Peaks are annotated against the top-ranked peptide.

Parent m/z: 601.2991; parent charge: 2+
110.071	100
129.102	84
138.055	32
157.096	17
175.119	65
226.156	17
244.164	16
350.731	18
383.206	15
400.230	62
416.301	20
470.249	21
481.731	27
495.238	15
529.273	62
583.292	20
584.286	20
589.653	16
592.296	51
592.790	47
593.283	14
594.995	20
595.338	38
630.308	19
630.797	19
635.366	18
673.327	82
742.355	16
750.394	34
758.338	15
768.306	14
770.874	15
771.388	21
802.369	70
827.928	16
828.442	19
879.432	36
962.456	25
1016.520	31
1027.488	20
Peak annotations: y1 = 175.12; y3-NH3 = 383.21; y3 = 400.23; y4 = 529.27; precursor-H2O^2+ = 592.30; precursor-NH3^2+ = 592.79; b6 = 673.33; y6 = 758.34; b7 = 802.37; b9 = 1027.49
Hits:
1) LSSRNDEPQR (fair)

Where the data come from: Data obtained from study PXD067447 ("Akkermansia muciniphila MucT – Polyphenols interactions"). Species: Akkermansia muciniphila ATCC BAA-835. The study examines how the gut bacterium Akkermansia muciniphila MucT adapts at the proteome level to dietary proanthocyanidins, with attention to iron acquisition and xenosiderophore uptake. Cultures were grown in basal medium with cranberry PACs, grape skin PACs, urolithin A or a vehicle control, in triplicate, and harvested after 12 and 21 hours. Recorded for this sample: strain: MucT (ATCC BAA-835); material: cells; medium: basal medium; treatment: vehicle control; time: 21 h. For digestion, trypsin was used. Mass spectrometer: Orbitrap Exploris 480. Fragmentation method: HCD.